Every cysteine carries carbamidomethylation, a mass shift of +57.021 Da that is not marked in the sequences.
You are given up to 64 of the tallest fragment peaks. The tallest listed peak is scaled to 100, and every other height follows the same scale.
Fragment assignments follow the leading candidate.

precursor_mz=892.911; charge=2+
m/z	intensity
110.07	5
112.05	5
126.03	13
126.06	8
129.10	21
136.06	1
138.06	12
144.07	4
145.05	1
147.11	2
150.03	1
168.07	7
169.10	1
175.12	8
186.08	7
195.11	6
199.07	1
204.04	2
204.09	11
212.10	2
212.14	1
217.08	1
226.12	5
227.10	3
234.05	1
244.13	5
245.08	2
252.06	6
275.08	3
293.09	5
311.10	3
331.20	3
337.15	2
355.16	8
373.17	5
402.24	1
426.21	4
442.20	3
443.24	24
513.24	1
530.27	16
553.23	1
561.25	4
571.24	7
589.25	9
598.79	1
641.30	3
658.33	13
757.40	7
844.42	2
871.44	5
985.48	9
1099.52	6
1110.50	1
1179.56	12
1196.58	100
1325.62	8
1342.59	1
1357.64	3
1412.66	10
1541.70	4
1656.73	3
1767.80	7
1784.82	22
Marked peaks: 175.12 (y1 +R), 443.24 (y4 +PGN), 530.27 (y5 +S), 658.33 (y6 +Q), 757.40 (y7 +V), 871.44 (y8 +N), 985.48 (y9 +N), 1099.52 (y10 +N), 1196.58 (y11 +P), 598.79 (y11^2), 1325.62 (y12 +E), 1412.66 (y13 +S), 1541.70 (y14 +E), 1656.73 (y15 +D), 244.13 (b2 +KD), 373.17 (b3 +E), 589.25 (b5 +SE), 1342.59 (b12), 426.21 (y4-NH3), 513.24 (y5-NH3), 641.30 (y6-NH3), 1179.56 (y11-NH3), 226.12 (b2-H2O), 227.10 (b2-NH3), 355.16 (b3-H2O), 442.20 (b4-H2O), 571.24 (b5-H2O), 561.25 (a5), 1784.82 (prec), 199.07 (int ES-H2O), 212.10 (int PN), 217.08 (int ES), 245.08 (int DE)
Peptide call: KDESEPNNNVQSPGNR
Reliability: almost certain, 99%
Formula: C70H113N25O30
Matched intensity: 68%
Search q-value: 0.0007
Observed mass: 1783.807 Da

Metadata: The material is from Exaiptasia diaphana. Sample conditions: material: whole anemones; extract: TiO2 phosphopeptide enrichment after high pH fractionation. Proteolysis: trypsin. These are deconvoluted peaks, so an ion of higher charge, the precursor included, can appear at its 1+ m/z.